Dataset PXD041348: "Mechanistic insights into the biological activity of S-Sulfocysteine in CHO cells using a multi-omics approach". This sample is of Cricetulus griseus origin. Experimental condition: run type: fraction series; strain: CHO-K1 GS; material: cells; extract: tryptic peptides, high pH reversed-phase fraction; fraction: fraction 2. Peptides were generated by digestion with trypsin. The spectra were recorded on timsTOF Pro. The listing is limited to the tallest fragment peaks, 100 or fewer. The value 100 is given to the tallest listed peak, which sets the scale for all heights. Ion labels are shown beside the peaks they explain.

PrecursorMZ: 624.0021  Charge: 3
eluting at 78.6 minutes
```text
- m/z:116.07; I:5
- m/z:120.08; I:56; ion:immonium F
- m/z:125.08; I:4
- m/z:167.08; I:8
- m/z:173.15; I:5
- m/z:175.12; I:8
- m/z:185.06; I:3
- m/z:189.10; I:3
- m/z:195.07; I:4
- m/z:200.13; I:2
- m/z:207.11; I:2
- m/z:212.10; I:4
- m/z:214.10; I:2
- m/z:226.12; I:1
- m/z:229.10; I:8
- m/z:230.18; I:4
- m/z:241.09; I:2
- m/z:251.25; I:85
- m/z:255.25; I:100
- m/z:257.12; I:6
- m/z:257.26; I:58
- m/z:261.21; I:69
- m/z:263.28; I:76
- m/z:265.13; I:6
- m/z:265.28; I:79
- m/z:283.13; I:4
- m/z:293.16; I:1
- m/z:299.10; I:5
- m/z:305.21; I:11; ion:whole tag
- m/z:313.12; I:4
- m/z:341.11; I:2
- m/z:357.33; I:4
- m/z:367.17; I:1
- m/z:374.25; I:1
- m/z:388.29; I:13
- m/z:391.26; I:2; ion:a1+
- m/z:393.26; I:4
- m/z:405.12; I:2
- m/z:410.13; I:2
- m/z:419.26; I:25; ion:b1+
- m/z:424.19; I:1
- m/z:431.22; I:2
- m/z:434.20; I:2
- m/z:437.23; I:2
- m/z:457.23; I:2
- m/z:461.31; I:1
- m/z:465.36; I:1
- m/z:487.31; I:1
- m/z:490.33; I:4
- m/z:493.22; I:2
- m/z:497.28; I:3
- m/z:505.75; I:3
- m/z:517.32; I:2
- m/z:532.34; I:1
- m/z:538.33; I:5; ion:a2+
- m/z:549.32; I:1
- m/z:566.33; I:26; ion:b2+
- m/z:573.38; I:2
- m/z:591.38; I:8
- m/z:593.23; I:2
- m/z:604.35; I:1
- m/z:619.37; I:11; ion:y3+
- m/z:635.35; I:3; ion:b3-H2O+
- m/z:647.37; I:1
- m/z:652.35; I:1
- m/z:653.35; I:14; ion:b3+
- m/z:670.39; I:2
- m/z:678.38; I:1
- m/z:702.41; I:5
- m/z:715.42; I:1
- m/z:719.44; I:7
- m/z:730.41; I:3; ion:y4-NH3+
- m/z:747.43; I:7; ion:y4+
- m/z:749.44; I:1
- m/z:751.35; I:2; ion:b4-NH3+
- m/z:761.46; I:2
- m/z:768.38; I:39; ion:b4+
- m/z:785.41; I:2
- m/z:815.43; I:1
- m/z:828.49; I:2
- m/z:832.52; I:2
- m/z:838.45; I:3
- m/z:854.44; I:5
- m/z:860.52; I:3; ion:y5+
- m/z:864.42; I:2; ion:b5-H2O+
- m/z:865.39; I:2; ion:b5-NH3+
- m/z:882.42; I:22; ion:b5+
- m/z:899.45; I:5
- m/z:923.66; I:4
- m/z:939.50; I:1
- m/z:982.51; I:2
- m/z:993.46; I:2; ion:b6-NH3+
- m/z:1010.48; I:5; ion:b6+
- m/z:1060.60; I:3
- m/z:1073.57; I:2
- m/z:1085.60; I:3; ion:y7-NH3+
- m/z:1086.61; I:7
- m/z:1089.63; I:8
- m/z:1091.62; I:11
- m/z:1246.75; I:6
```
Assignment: [+304.2071]-NFSDNQLQE[-18.0106]GK[+304.2071] - 90%
Precursor error: -1.8 ppm
Bond coverage: 8 of 10
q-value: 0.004
Observed mass: 1868.984 Da